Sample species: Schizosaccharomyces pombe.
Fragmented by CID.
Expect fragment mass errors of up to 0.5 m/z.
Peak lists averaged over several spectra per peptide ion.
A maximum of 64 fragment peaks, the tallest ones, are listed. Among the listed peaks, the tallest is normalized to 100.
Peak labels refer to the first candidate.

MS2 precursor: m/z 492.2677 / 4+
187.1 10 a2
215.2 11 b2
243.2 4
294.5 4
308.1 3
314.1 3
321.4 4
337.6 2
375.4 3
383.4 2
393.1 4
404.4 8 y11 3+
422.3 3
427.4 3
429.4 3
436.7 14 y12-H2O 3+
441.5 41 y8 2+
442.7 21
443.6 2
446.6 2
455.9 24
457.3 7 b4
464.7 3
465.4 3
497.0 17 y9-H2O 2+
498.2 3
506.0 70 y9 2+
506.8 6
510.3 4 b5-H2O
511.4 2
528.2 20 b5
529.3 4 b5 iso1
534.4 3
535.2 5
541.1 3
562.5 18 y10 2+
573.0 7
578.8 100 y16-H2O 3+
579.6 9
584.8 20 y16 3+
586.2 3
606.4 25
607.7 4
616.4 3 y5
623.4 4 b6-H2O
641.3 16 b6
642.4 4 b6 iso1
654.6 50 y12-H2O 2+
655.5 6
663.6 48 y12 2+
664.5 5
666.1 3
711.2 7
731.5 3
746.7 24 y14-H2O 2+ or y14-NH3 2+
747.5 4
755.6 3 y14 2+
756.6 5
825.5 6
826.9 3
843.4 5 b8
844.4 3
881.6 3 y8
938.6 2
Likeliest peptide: TLLEAIDSIEPPARPTDK - 99%
Molecular formula: C86H144N22O30
Theoretical neutral mass: 1965.0419 Da
Share of listed intensity explained: 71%
Bond coverage: 9 of 17